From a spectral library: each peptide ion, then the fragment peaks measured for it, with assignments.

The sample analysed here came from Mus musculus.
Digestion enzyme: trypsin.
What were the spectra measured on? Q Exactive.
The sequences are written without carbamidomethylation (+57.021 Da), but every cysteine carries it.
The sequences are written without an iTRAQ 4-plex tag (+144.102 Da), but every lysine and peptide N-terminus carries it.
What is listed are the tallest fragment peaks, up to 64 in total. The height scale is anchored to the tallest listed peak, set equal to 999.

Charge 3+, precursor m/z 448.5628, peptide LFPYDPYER
110.071 | 177
112.087 | 61 [R-NH3 immonium]
120.081 | 346 [F immonium]
136.076 | 579 [Y immonium]
145.108 | 364 [cleaved tag]
158.093 | 156 [y1-NH3]
159.092 | 202
170.060 | 147
175.119 | 999 [y1]
222.124 | 79
230.077 | 66
230.198 | 177 [a1]
233.128 | 304 [PY-CO internal]
237.610 | 213
238.101 | 144
250.119 | 93
258.193 | 547 [b1]
258.621 | 90
261.123 | 125 [PY internal]
265.118 | 75
269.125 | 112
271.176 | 84
282.642 | 148 [y4++]
286.151 | 84 [y2-H2O]
287.135 | 74 [y2-NH3]
288.203 | 292
291.215 | 412
292.178 | 65
301.199 | 78
304.162 | 197 [y2]
341.186 | 76
344.015 | 70
362.026 | 78
371.277 | 356
376.150 | 112 [PYD internal]
386.252 | 89
396.236 | 64
401.287 | 142
404.299 | 57
405.262 | 512 [b2]
418.224 | 83
428.557 | 153
435.251 | 102
438.283 | 308
450.198 | 77 [y3-NH3]
455.242 | 61
467.225 | 519 [y3]
479.234 | 92
484.362 | 146
487.246 | 200
496.747 | 58
498.303 | 65
515.330 | 255
547.250 | 109 [y4-NH3]
550.260 | 72
553.310 | 114
564.278 | 913 [y4]
570.282 | 224
578.252 | 100
598.404 | 112
603.256 | 103
630.357 | 79
708.349 | 73
709.353 | 144
Est. probability: 0.99

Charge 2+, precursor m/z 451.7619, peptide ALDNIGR
112.087 | 73 [R-NH3 immonium]
145.108 | 198 [cleaved tag]
145.114 | 22
157.133 | 30
158.092 | 193 [y1-NH3]
172.108 | 32
175.119 | 597 [y1]
185.128 | 33
188.151 | 144 [a1]
200.139 | 90 [NI-CO internal]
215.114 | 101 [y2-NH3]
216.146 | 165 [b1]
228.134 | 55 [NI internal]
230.077 | 79 [DN internal]
232.140 | 76 [y2]
245.172 | 28
257.124 | 35
271.176 | 55
273.167 | 64
288.203 | 23
291.215 | 43
300.156 | 38
301.236 | 27 [a2]
328.197 | 42 [y3-NH3]
329.230 | 67 [b2]
338.181 | 25
339.166 | 50
343.161 | 97 [LDN internal]
345.224 | 70 [y3]
356.192 | 40
369.177 | 27
401.226 | 95
402.289 | 26
414.198 | 95
442.241 | 118 [y4-NH3]
442.781 | 94
444.257 | 284 [b3]
459.267 | 599 [y4]
482.259 | 26
499.285 | 27
500.294 | 111
500.354 | 24
501.358 | 42
527.283 | 35
530.306 | 33 [a4]
541.274 | 28 [b4-NH3]
557.269 | 32 [y5-NH3]
558.301 | 417 [b4]
574.294 | 180 [y5]
611.407 | 24
612.387 | 33
613.378 | 38
614.383 | 85
628.415 | 46
629.417 | 140
671.385 | 35 [b5]
687.378 | 377 [y6]
722.438 | 27
739.461 | 65
740.455 | 98
741.390 | 41
756.473 | 74
757.476 | 607
758.414 | 999
Est. probability: 0.99